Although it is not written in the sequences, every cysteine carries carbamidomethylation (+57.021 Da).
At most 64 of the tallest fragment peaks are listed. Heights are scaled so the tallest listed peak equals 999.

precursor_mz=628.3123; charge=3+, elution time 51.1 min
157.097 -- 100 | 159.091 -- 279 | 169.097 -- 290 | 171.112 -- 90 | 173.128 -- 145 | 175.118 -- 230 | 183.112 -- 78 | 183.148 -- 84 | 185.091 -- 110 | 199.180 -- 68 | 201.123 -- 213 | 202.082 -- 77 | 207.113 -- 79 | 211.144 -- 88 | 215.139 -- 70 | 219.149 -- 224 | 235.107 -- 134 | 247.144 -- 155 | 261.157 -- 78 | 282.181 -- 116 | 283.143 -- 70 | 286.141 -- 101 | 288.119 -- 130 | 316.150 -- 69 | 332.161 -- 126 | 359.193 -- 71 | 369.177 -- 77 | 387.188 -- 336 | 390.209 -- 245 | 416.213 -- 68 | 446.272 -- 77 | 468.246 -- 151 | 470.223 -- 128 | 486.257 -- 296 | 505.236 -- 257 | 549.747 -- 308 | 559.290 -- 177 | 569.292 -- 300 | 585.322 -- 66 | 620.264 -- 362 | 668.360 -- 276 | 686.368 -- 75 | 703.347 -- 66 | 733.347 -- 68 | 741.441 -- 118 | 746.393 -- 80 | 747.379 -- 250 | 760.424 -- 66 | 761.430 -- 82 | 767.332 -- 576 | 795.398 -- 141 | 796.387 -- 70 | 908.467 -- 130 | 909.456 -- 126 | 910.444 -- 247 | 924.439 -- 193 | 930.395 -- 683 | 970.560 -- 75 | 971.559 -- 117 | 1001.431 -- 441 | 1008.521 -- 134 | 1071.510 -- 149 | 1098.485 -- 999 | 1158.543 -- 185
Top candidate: VTDAVVTVPAYFN(+0.98)DSQR, probability 0.99
Modified residues: deamidation on N13 | Theoretical neutral mass: 1881.9109 Da | Cleavages seen: 14 of 16 | Residues the ladder does not order: V1-T2, S15-Q16
Peak identities:
157.097 -- 100 [?] | 159.091 -- 279 [?] | 169.097 -- 290 [internal PA] | 171.112 -- 90 [internal AV] | 173.128 -- 145 [a2] | 175.118 -- 230 [y1] | 183.112 -- 78 [b2-H2O] | 183.148 -- 84 [?] | 185.091 -- 110 [?] | 199.180 -- 68 [?] | 201.123 -- 213 [b2] | 202.082 -- 77 [?] | 207.113 -- 79 [internal AY-CO] | 211.144 -- 88 [?] | 215.139 -- 70 [?] | 219.149 -- 224 [?] | 235.107 -- 134 [internal AY] | 247.144 -- 155 [?] | 261.157 -- 78 [?] | 282.181 -- 116 [?] | 283.143 -- 70 [?] | 286.141 -- 101 [internal DAV] | 288.119 -- 130 [internal TDA] | 316.150 -- 69 [b3] | 332.161 -- 126 [internal PAY] | 359.193 -- 71 [a4] | 369.177 -- 77 [b4-H2O] | 387.188 -- 336 [b4] | 390.209 -- 245 [y3] | 416.213 -- 68 [?] | 446.272 -- 77 [?] | 468.246 -- 151 [b5-H2O] | 470.223 -- 128 [?] | 486.257 -- 296 [b5] | 505.236 -- 257 [y4] | 549.747 -- 308 [y9^2] | 559.290 -- 177 [?] | 569.292 -- 300 [?] | 585.322 -- 66 [b6] | 620.264 -- 362 [y5] | 668.360 -- 276 [b7-H2O] | 686.368 -- 75 [b7] | 703.347 -- 66 [?] | 733.347 -- 68 [?] | 741.441 -- 118 [?] | 746.393 -- 80 [?] | 747.379 -- 250 [?] | 760.424 -- 66 [?] | 761.430 -- 82 [?] | 767.332 -- 576 [y6] | 795.398 -- 141 [?] | 796.387 -- 70 [?] | 908.467 -- 130 [?] | 909.456 -- 126 [?] | 910.444 -- 247 [?] | 924.439 -- 193 [?] | 930.395 -- 683 [y7] | 970.560 -- 75 [?] | 971.559 -- 117 [?] | 1001.431 -- 441 [y8] | 1008.521 -- 134 [?] | 1071.510 -- 149 [?] | 1098.485 -- 999 [y9] | 1158.543 -- 185 [?]

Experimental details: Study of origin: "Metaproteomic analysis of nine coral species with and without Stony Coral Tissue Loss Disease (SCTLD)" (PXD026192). Conditions of this sample: organism: Meandrina meandrites; material: coral nubbin (tissue with skeleton). The sample was digested using trypsin. The measurements were made on Orbitrap Fusion Lumos.